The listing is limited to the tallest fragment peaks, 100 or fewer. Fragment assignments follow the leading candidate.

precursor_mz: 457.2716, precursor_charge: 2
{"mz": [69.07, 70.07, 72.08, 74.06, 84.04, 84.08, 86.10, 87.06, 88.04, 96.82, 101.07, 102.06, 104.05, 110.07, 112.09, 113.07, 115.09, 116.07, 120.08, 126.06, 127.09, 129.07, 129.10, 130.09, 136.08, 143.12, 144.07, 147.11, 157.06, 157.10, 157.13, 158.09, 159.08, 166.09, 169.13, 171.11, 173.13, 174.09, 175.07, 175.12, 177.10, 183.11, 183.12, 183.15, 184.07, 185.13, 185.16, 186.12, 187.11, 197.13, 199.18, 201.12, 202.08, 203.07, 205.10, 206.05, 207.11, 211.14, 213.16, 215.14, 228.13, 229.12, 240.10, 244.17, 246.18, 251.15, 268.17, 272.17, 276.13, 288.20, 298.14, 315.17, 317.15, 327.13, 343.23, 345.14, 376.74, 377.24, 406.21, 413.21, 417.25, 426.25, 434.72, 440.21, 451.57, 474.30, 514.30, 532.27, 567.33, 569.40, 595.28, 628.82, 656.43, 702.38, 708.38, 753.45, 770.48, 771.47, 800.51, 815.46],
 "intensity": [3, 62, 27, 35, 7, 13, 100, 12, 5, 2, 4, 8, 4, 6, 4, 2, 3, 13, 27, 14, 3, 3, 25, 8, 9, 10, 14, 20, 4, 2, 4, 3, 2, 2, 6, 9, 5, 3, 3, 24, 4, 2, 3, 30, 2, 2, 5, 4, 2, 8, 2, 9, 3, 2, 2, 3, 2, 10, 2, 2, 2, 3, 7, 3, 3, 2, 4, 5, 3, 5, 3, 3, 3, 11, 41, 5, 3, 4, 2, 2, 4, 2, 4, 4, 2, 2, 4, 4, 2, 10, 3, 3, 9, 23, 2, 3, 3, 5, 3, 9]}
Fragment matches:
- 147.11: y1 +K
- 246.18: y2 +V
- 343.23: y3 +P
- 569.40: y5 +LL
- 656.43: y6 +S
- 770.48: y7 +N
- 144.07: b1 +[+42.0106]-T
- 345.14: b3 +NS
- 129.10: y1-18
- 130.09: y1-17
- 753.45: y7-17
- 376.74: y7-18(2+)
- 240.10: b2-18
- 327.13: b3-18
- 440.21: b4-18
- 116.07: a1
- 317.15: a3
- 169.13: internal-PV-28
- 173.13: internal-SL-28
- 174.09: internal-NS-28
- 183.11: internal-SL-18
- 183.15: internal-LP-28
- 184.07: internal-NS-18
- 197.13: internal-PV
- 201.12: internal-SL
- 202.08: internal-NS
- 211.14: internal-LP
- 315.17: internal-NSL
- 70.07: immonium P
- 72.08: immonium V
- 74.06: immonium T
- 84.08: immonium K-17
- 86.10: immonium L/I
- 87.06: immonium N
Potential peptides:
- [+42.0106]-TNSLLPVK (high, 99%)
Chemical formula: C41H72N10O13
Share of listed intensity explained: 62%
Cleavages seen: 6 of 7
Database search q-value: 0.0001
Order not fixed by the main ion series: none

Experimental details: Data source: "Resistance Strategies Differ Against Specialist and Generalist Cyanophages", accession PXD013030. The sample: organism: Synechococcus; treatment: uninfected. Proteins were digested with trypsin. Recorded with HCD fragmentation (instrument: Q Exactive).